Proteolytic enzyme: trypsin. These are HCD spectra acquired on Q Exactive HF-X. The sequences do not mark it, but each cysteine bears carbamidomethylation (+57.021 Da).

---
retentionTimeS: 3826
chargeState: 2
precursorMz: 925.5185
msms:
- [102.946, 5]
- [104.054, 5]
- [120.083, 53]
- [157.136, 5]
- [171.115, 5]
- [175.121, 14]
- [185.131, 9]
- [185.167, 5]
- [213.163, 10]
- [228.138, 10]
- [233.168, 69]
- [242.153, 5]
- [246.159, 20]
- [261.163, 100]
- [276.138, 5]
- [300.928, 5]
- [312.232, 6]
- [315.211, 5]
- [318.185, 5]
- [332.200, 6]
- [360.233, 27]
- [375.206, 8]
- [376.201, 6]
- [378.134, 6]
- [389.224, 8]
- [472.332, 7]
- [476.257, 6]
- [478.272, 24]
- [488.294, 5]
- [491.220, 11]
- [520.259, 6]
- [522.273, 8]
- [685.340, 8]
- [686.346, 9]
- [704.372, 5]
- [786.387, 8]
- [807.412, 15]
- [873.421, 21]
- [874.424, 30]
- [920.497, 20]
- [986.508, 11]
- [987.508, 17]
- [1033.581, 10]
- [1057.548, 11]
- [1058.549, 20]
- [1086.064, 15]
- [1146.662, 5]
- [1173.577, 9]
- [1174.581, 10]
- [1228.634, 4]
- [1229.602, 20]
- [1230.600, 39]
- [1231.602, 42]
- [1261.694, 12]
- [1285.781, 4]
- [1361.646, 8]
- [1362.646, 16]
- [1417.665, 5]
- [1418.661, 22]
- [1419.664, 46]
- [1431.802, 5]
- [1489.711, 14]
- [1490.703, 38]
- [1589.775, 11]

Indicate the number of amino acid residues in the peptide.
A total of 17 residues.

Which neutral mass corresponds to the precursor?
By the relation M = (m/z − 1.00728) × 2, M is 1849.022 Da.

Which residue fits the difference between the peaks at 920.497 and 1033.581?
Measured gap 113.084 versus residue mass 113.084: a match to leucine or isoleucine (L/I).

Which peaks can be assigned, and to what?
imm(F) (120.083), a2 (157.136), b2 (185.131), b3 (332.200), b5 (476.257), y4 (478.272), b7 (704.372), y7 (807.412), y8 (920.497), y9 (1033.581), y10 (1146.662), y11 (1261.694), y13 (1431.802)

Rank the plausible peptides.
LAFSGIDLIISNQPFSK
Confidence: 99%
Looks chimeric with: FLVAGMGDALSTYFEAR [z=2] - y1 (175.121), y2 (246.159), b2 (261.163), b3 (360.233), y3 (375.206), b5 (488.294), y4 (522.273), y5 (685.340), y6 (786.387), y7 (873.421), y8 (986.508), y9 (1057.548), y11 (1229.602), y13 (1417.665)